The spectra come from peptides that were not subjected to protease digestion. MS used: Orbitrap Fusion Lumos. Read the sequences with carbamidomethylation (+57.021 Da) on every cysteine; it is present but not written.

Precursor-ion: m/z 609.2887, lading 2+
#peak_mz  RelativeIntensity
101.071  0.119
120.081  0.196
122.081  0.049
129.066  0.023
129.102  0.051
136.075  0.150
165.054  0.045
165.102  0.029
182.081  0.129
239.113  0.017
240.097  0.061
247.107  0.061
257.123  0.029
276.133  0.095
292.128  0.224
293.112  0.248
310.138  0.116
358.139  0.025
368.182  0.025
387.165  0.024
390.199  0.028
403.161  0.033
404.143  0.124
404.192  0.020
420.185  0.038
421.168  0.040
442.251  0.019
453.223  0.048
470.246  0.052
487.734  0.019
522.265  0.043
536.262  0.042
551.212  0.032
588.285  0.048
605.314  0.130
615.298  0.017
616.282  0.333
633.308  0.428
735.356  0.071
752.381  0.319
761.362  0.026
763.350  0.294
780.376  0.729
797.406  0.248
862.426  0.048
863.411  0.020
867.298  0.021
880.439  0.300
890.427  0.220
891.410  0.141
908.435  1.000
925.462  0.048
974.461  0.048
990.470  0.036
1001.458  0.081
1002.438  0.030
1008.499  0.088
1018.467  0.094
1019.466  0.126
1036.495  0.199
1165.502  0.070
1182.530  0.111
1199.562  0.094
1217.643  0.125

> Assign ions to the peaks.
y1 +Y 182.081 | y2 +Q 310.138 | b4 470.246 | b5 +Y 633.308 | b6 +F 780.376 | b7 +Q 908.435 | b8 +Q 1036.495 | y2-18 292.128 | y2-17 293.112 | y3-18 420.185 | y3-17 421.168 | b4-17 453.223 | b5-18 615.298 | b5-17 616.282 | b6-17 763.350 | b7-18 890.427 | b7-17 891.410 | b8-17 1019.466 | a1 101.071 | a4 442.251 | a5 605.314 | a6 752.381 | a7 880.439 | a8 1008.499 | int(QQ) 257.123 | int(FQ) 276.133 | int(FQQ) 404.192 | F immonium 120.081 | Y immonium 136.075

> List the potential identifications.
- QNRAYFQQY | almost certain

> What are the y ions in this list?
y1 and y2.

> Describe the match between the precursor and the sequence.
The theoretical m/z is 609.2885, which gives an error of +0.3 ppm.